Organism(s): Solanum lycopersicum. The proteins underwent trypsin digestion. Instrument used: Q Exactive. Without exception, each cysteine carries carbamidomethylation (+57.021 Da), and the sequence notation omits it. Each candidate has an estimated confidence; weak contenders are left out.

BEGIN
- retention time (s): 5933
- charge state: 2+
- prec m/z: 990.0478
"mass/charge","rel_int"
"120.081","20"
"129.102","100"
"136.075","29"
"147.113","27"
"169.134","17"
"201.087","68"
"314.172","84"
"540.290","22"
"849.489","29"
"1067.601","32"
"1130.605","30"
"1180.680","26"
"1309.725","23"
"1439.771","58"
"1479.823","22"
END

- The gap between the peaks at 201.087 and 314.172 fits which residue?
  The residue matching the gap of 113.085 is leucine or isoleucine (L/I), residue mass 113.084.

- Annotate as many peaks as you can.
  147.113 y1 +K | 540.290 y4 +YVM | 849.489 y7 +PVL | 1067.601 y9 +FA | 1180.680 y10 +L | 1309.725 y11 +E | 201.087 b2 +AE | 314.172 b3 +I | 1130.605 b10 | 129.102 y1-18 | 120.081 immonium F | 136.075 immonium Y

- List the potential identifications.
  AEIVKEELFAPVLYVMK
ID confidence: 99%
Other candidates: none

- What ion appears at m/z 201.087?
  Identity of m/z 201.087: b2 - the first 2 residues (AE), charge 1+.

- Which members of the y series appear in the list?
  y1, y4, y7, y9, y10 and y11.